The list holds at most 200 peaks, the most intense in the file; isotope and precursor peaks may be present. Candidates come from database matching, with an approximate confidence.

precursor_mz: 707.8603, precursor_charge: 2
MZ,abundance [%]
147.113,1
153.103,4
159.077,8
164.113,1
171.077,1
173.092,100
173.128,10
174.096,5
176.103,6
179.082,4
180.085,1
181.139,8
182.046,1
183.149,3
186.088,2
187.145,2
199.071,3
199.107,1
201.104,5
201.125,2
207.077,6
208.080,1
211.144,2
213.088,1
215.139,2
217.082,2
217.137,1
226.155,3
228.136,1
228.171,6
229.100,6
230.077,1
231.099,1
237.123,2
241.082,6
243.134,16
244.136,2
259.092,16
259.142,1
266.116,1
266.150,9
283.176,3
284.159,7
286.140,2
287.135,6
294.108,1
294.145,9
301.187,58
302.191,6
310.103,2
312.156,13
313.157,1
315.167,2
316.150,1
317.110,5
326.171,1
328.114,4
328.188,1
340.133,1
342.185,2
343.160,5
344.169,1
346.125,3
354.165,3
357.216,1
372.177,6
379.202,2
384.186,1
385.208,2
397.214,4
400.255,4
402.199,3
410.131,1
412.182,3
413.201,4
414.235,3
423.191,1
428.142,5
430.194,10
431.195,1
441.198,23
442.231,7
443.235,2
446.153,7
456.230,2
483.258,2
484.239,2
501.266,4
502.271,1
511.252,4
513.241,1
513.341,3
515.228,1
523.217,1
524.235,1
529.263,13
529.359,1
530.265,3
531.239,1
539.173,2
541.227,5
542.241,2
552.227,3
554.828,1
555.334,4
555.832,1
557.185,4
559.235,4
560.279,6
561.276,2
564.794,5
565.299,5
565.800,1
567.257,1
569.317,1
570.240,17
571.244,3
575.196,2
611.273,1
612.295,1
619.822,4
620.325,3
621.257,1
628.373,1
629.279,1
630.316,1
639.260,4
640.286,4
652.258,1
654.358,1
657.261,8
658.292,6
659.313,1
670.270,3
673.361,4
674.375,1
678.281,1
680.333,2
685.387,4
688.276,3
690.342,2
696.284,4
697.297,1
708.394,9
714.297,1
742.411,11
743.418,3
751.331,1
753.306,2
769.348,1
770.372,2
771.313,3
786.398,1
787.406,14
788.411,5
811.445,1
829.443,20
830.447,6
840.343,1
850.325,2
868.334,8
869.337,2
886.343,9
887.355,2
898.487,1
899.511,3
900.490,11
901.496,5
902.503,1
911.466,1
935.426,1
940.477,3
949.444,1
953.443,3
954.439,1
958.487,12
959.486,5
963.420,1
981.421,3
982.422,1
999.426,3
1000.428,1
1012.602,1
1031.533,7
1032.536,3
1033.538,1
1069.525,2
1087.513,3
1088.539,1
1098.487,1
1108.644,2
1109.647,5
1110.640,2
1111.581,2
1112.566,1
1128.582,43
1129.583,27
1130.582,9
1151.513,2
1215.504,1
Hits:
* TGQPMINLYTDR[+6.0201], 99%
Theoretical neutral mass: 1413.7018 Da | Mass error: +3.0 ppm | Backbone bonds with an ion: 9 of 11 | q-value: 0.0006 | Neutral mass: 1413.706 Da
Interpreted peaks:
mz,ion
159.08,b2
164.11,y1-NH3
181.14,y1
259.14,a3
287.14,b3
379.20,y3-H2O
384.19,b4
397.21,y3
442.23,y7-NH3++
515.23,b5
560.28,y4
564.79,y9++
565.30,y9++ isotope
565.80,y9++ 2nd isotope
619.82,y10-H2O++
620.33,y10-H2O++ isotope
673.36,y5
770.37,y6-NH3
787.41,y6
788.41,y6 isotope
900.49,y7
901.50,y7 isotope
902.50,y7 2nd isotope
1031.53,y8
1032.54,y8 isotope
1033.54,y8 2nd isotope
1128.58,y9
1129.58,y9 isotope
1130.58,y9 2nd isotope

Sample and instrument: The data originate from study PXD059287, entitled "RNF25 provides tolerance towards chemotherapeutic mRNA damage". The sample is from Homo sapiens. Digestion: trypsin. Spectra were acquired by HCD fragmentation; the instrument was Q Exactive Plus.